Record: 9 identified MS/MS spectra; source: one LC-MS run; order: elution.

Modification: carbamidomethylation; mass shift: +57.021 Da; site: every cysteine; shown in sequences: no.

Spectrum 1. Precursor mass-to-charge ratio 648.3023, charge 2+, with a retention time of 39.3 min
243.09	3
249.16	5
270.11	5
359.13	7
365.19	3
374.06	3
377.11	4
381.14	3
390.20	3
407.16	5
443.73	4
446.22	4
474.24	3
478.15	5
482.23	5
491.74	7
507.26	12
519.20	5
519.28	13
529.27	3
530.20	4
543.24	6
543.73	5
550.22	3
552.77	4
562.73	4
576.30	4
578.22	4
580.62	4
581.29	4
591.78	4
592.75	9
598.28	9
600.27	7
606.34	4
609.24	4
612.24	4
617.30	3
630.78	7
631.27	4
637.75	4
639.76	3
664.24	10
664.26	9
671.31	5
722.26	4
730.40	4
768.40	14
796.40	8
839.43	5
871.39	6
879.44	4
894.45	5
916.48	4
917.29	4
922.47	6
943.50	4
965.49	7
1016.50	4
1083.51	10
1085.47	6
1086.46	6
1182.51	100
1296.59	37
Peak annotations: 407.16 internal EYN, 519.28 y(5), 543.24 y(9)(2+), 796.40 y(7), 1085.47 y(9), 1182.51 y(10)
Likeliest peptide: IPCEYNPSSTK
Assignment confidence: 90%
Calculated mass: 1294.5864 Da
Precursor mass error: +2.8 ppm

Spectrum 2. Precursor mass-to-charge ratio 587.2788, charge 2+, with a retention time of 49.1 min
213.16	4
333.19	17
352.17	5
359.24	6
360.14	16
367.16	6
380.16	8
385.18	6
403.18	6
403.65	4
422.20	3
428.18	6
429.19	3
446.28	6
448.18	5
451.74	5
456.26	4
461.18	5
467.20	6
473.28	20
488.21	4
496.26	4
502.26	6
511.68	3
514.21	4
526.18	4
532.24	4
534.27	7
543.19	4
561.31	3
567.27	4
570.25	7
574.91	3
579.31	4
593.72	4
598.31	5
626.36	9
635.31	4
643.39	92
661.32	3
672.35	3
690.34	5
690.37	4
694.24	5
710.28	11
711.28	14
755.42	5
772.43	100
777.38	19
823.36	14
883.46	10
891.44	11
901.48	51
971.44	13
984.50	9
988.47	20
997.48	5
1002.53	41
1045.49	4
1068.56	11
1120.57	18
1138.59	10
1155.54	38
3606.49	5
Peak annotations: 333.19 y(2), 380.16 b(4)-17, 446.28 y(3), 690.34 y(5), 710.28 b(7)-18, 777.38 y(6), 823.36 b(8)-18, 971.44 y(8)-17, 988.47 y(8), 1045.49 y(9)
Likeliest peptide: QGPNSEDIWK
Assignment confidence: 99%
Calculated mass: 1172.5462 Da
Precursor mass error: -2.7 ppm
Apparently also in the isolation window: ATTEEGLNALR, charge 2, m/z 587.81; its peaks: 359.24 y(3), 473.28 y(4), 643.39 y(6), 772.43 y(7), 901.48 y(8), 1002.53 y(9)

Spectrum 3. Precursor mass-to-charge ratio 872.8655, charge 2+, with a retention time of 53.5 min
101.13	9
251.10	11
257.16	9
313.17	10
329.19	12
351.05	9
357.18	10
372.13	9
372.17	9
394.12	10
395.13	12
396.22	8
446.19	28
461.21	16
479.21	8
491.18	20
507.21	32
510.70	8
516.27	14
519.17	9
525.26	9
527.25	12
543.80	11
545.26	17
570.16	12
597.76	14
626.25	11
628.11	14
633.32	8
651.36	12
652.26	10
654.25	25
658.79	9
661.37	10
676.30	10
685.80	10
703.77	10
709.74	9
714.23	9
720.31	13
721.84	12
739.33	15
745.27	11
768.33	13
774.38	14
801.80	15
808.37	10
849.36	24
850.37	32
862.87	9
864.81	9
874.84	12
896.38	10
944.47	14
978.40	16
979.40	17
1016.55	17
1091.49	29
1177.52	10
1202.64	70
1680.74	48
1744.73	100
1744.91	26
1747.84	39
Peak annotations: 251.10 a(2), 257.16 y(2)-18, 394.12 b(3), 507.21 b(4), 626.25 a(5), 654.25 b(5), 676.30 y(11)(2+), 720.31 y(6), 849.36 y(7), 896.38 b(7), 978.40 y(8), 979.40 y(8) iso1, 1091.49 y(9), 1744.73 precursor
Likeliest peptide: YDDLM(+15.99)LEENDDTQK
Assignment confidence: 90%
Calculated mass: 1743.7145 Da
Precursor mass error: +1.1 ppm

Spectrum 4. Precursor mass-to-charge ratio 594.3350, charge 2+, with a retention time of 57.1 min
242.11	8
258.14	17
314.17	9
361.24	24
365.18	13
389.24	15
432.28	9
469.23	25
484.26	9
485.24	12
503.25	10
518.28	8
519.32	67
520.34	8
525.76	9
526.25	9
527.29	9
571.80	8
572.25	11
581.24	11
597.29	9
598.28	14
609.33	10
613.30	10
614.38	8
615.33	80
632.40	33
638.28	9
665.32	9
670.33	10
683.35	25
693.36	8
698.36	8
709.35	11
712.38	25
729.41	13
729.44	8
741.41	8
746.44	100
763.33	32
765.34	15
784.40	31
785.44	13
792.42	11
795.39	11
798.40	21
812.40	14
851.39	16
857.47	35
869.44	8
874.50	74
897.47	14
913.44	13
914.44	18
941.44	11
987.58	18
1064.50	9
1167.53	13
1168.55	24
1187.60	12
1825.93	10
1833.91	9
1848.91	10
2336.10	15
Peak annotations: 314.17 b(3), 361.24 y(3), 432.28 y(4), 485.24 internal ELQN, 519.32 y(5), 614.38 y(6)-18, 632.40 y(6), 729.41 y(7)-17, 746.44 y(7), 857.47 y(8)-17, 874.50 y(8), 987.58 y(9)
Likeliest peptide: AELQNLSATLK
Assignment confidence: 99%
Calculated mass: 1186.6558 Da
Precursor mass error: -0.3 ppm

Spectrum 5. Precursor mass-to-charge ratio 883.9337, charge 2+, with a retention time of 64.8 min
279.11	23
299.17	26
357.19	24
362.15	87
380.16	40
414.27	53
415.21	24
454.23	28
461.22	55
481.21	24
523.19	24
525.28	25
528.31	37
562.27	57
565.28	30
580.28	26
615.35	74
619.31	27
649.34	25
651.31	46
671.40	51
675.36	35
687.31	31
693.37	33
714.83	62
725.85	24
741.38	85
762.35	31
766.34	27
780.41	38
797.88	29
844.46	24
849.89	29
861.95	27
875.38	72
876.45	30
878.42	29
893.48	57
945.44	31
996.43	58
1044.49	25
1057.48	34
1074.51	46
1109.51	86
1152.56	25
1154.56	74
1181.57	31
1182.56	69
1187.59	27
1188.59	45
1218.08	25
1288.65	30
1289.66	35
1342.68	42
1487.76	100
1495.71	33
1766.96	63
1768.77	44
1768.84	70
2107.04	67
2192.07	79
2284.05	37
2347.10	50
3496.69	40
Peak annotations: 362.15 b(3)-18, 380.16 b(3), 414.27 y(4), 461.22 b(4)-18, 528.31 y(5), 562.27 b(5)-18, 580.28 b(5), 615.35 y(6), 675.36 b(6)-18, 693.37 b(6), 1057.48 y(10)-17, 1074.51 y(10), 1187.59 y(11), 1288.65 y(12), 1289.66 y(12) iso1
Likeliest peptide: FMTVTIENSESNPAVK
Assignment confidence: 90%
Calculated mass: 1765.8557 Da
Precursor mass error: -1.6 ppm

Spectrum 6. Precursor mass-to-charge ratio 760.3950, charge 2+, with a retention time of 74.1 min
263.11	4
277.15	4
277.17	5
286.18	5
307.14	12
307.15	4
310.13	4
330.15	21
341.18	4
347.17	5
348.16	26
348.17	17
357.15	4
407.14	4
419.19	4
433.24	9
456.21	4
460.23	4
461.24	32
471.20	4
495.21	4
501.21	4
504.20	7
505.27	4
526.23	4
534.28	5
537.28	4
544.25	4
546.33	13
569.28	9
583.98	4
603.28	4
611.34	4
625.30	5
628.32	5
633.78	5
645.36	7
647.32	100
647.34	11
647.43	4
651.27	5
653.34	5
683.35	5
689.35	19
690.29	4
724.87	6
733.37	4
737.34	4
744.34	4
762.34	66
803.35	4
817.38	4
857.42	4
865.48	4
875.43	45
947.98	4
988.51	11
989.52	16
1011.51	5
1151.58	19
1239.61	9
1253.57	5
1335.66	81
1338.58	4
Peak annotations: 277.15 internal YL, 307.15 y(2), 330.15 internal PSY-18, 341.18 internal PSGV, 348.16 internal PSY, 461.24 internal IPSY, 505.27 internal YLID, 645.36 b(6), 647.32 y(6), 689.35 internal PSYLID, 724.87 y(13)(2+), 744.34 y(7)-18, 762.34 y(7), 857.42 y(8)-18, 875.43 y(8), 988.51 y(9), 1151.58 y(10), 1335.66 y(12)
Likeliest peptide: AIPSYLIDPSGVCK
Assignment confidence: 99%
Calculated mass: 1518.7752 Da
Precursor mass error: +0.2 ppm

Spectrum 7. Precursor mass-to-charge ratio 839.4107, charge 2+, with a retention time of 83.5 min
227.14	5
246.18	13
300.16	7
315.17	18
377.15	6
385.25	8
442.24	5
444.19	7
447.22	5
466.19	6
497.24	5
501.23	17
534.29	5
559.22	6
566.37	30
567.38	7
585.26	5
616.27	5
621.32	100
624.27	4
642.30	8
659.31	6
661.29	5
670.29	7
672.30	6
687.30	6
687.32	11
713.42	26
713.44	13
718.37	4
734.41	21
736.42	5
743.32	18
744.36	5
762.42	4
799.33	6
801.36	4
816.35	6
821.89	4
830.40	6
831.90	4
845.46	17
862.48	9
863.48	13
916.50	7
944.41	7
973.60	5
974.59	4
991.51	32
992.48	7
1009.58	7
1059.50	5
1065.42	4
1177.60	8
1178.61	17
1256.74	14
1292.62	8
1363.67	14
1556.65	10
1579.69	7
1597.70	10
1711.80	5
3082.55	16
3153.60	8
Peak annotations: 246.18 y(2), 300.16 internal LAD, 315.17 b(3), 444.19 internal WEQ, 501.23 b(5), 559.22 internal DWEQ, 621.32 y(5), 659.31 a(6), 670.29 b(6)-17, 687.32 b(6), 734.41 y(6), 799.33 b(7)-17, 816.35 b(7), 830.40 precursor-18(2+), 845.46 y(7)-17, 862.48 y(7), 944.41 b(8), 991.51 y(8), 1177.60 y(9), 1292.62 y(10), 1363.67 y(11)
Likeliest peptide: SNLADWEQLPDYVK
Assignment confidence: 99%
Calculated mass: 1676.8046 Da
Precursor mass error: +1.3 ppm

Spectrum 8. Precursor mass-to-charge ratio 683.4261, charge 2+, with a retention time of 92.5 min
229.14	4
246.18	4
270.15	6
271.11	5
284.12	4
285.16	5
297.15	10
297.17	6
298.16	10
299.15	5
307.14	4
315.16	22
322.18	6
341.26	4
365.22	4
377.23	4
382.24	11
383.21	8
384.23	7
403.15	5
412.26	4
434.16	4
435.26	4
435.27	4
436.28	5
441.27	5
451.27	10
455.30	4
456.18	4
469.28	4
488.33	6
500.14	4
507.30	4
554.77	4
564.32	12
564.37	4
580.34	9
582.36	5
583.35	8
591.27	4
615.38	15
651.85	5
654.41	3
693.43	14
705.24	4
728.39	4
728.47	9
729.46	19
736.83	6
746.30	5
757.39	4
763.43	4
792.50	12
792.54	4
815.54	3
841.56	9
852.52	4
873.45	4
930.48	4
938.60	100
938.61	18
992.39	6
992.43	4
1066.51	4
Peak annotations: 246.18 y(2), 297.15 b(3)-18, 315.16 b(3), 469.28 internal QQLV, 507.30 b(5)-18, 615.38 y(5), 693.43 internal PLLQQL, 728.47 y(6), 841.56 y(7), 938.60 y(8)
Likeliest peptide: LNSLPLLQQLVK
Assignment confidence: 99%
Calculated mass: 1364.8391 Da
Precursor mass error: -1.1 ppm

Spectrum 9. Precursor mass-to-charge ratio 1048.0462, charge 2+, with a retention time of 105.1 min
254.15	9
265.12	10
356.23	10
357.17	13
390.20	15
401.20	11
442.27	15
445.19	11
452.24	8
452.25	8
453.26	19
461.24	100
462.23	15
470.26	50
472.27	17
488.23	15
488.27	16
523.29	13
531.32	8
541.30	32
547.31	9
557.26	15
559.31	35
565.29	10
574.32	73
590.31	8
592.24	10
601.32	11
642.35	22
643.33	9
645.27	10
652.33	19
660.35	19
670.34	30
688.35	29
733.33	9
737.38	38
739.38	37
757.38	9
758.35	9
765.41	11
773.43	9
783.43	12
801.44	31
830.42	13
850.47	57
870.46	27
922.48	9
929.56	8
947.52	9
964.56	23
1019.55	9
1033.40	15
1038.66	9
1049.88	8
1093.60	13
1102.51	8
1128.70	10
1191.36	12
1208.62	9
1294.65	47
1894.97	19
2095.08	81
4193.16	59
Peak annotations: 357.17 b(4)-18, 390.20 y(3), 445.19 internal ELSD, 461.24 y(4), 470.26 b(5)-18, 488.27 b(5), 541.30 b(6)-18, 559.31 b(6), 574.32 y(5), 670.34 b(7)-18, 688.35 b(7), 737.38 y(6), 783.43 b(8)-18, 801.44 b(8), 850.47 y(7), 870.46 b(9)-18, 1294.65 y(11), 1894.97 y(17), 2095.08 precursor
Likeliest peptide: SLSSLAELSDEILYLAQDK
Assignment confidence: 99%
Calculated mass: 2094.0732 Da
Precursor mass error: +2.2 ppm

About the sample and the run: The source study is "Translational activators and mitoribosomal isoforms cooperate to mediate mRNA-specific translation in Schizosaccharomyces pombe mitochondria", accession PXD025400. The biological source of the sample is Schizosaccharomyces pombe 927. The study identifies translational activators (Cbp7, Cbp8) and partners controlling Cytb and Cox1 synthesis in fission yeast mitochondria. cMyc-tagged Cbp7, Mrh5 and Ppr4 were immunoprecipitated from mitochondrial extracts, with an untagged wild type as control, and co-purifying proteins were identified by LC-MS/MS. Recorded for this sample: material: mitochondria; extract: anti-cMyc immunoprecipitate. The proteins were cleaved with trypsin. What were the spectra measured on? timsTOF Pro.